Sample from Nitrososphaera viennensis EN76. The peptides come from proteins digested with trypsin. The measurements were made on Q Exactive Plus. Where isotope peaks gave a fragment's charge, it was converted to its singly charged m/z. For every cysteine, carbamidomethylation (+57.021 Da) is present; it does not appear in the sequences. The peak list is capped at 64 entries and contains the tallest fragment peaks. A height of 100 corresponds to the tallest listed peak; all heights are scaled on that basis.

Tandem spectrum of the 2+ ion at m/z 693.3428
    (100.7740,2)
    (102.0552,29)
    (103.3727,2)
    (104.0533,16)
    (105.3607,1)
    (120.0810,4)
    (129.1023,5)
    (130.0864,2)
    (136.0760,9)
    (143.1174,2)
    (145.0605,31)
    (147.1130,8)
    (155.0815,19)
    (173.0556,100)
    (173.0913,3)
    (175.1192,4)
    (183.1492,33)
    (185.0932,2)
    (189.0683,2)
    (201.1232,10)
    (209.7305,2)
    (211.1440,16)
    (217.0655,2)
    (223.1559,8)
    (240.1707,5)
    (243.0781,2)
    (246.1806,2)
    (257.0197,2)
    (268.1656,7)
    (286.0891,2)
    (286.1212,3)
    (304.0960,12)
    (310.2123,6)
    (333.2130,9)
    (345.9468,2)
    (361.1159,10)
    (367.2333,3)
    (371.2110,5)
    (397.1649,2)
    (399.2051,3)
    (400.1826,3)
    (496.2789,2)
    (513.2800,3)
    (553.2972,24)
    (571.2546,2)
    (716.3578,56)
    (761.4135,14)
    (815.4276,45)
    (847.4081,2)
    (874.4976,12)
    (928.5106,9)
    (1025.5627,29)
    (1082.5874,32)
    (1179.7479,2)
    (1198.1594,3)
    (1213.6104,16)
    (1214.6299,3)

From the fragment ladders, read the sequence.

Given a precursor m/z of 693.3428 and a charge of 2+, the neutral mass equals 1384.671 Da.

y ladder from the C-terminus, baseline water + proton = 19.018:
y1 147.1130: +128.0952 = K
y2 246.1806: +99.0676 = V
y3 333.2130: +87.0324 = S
y4 496.2789: +163.0659 = Y
y5 553.2972: +57.0183 = G
y6 716.3578: +163.0606 = Y
y7 815.4276: +99.0698 = V
y8 928.5106: +113.0830 = L/I
y9 1025.5627: +97.0521 = P
y10 1082.5874: +57.0247 = G
Remainder from the last y ion to MH+: 303.09 = unidentified residues

b series, N-terminal end first, starting from the mass of a proton (1.007):
b 173.0556: +172.0483 = a gap, perhaps D + G
b 304.0960: +131.0404 = M
b 361.1159: +57.0199 = G
b 571.2546: +210.1387 = a gap, perhaps L/I + P

Sequence with mass gaps: <gap 172.0483>MGPLVYGYSVK. L is written for L/I.

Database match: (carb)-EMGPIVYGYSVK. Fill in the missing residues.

(carb)-E accounts for the 172.0483 gap (calc. 172.048).
Calculated mass 1384.670 Da; observed 1384.671 Da.

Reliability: highly likely
Peak identities: 147.1130 (y1), 246.1806 (y2), 333.2130 (y3), 496.2789 (y4), 553.2972 (y5), 716.3578 (y6), 815.4276 (y7), 928.5106 (y8), 1025.5627 (y9), 513.2800 (y9++), 1082.5874 (y10), 173.0556 (b1), 304.0960 (b2), 361.1159 (b3), 571.2546 (b5), 129.1023 (y1-H2O), 130.0864 (y1-NH3), 286.0891 (b2-H2O), 145.0605 (a1), 155.0815 (int GP), 183.1492 (int PI-CO), 189.0683 (int MG), 211.1440 (int PI), 268.1656 (int GPI), 286.1212 (int MGP), 310.2123 (int PIV), 367.2333 (int GPIV), 399.2051 (int MGPI), 102.0552 (Imm-E), 104.0533 (Imm-M), 136.0760 (Imm-Y)